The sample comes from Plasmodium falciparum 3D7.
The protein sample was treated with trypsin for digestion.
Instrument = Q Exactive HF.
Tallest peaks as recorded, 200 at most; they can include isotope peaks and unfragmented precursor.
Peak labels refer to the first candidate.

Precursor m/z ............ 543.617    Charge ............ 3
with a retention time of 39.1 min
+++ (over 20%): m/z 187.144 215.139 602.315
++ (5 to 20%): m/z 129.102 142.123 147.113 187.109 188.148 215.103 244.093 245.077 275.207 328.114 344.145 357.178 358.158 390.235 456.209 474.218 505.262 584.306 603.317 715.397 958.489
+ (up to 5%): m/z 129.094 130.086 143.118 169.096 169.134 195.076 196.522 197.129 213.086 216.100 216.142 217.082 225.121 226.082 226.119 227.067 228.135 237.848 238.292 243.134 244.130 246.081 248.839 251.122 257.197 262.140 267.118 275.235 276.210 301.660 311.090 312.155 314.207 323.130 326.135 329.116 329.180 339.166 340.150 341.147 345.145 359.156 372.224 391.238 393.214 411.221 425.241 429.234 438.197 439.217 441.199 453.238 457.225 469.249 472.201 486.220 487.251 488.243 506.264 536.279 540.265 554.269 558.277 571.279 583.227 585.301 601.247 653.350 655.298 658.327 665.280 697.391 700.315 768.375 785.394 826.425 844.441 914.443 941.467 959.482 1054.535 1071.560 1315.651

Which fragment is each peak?
147.11: y1 +K; 275.21: y2 +K; 390.24: y3 +D; 505.26: y4 +N[Deamidated]; 602.32: y5 +P; 301.66: y5++; 715.40: y6 +L; 844.44: y7 +E; 958.49: y8 +N; 1071.56: y9 +L; 658.33: y11++ +DE; 439.22: y11+++; 215.14: b2 +TI; 314.21: b3 +V; 429.23: b4 +D; 558.28: b5 +E; 914.44: b8 +LNE; 129.10: y1-H2O; 130.09: y1-NH3; 257.20: y2-H2O; 372.22: y3-H2O; 187.11: y3-NH3++; 487.25: y4-H2O; 244.13: y4-H2O++; 584.31: y5-H2O; 697.39: y6-H2O; 826.43: y7-H2O; 1054.54: y9-NH3; 197.13: b2-H2O; 411.22: b4-H2O; 540.27: b5-H2O; 653.35: b6-H2O; 768.38: b7-NH3; 187.14: a2; 213.09: internal-PN[Deamidated]; 215.10: internal-VD; 217.08: internal-DE-CO; 225.12: internal-EL-H2O; 226.08: internal-NE-H2O; 227.07: internal-DE-H2O; 228.14: internal-LN; 243.13: internal-EL; 244.09: internal-NE; 245.08: internal-DE; 326.14: internal-VDE-H2O; 328.11: internal-PN[Deamidated]D; 339.17: internal-ELN-H2O; 340.15: internal-DEL-H2O; 344.15: internal-VDE; 357.18: internal-ELN; 358.16: internal-DEL; 359.16: internal-N[Deamidated]DK; 441.20: internal-LPN[Deamidated]D; 456.21: internal-PN[Deamidated]DK; 472.20: internal-DELN; 486.22: internal-ELNE; 188.15: a2 isotope; 216.14: b2 isotope; 246.08: internal-DE isotope; 276.21: y2 isotope; 329.12: internal-PN[Deamidated]D isotope; 345.15: internal-VDE isotope; 391.24: y3 isotope; 506.26: y4 isotope; 603.32: y5 isotope

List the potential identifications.
  TIVDELNELPN[Deamidated]DKK 0.99